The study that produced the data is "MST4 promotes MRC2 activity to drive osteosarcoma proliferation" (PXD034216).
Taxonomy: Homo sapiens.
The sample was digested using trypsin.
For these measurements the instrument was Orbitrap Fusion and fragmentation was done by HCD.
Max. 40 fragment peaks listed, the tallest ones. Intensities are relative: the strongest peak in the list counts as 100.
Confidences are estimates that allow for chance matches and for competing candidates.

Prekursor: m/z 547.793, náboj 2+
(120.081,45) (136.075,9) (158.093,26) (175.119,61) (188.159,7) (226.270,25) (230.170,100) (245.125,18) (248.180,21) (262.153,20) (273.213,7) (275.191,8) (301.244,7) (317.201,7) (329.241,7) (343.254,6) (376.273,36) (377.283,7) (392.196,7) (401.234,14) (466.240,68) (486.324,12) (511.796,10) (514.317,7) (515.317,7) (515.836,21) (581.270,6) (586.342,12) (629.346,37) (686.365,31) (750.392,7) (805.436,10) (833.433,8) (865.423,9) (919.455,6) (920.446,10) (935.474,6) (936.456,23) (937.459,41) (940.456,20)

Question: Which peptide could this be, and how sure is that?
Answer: (+229.16)-GNLDGFSR, probability 0.99

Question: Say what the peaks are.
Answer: y1 at 175.119 | y2 at 262.153 | y4 at 466.240 | y5 at 581.270 | b2 at 401.234 | b3 at 514.317 | b4 at 629.346 | b5 at 686.365 | b6 at 833.433 | y1-NH3 at 158.093 | y2-NH3 at 245.125 | y3-NH3 at 392.196 | a3 at 486.324 | a6 at 805.436 | imm F at 120.081 | intact tag at 230.170

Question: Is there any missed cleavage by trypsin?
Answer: No missed sites.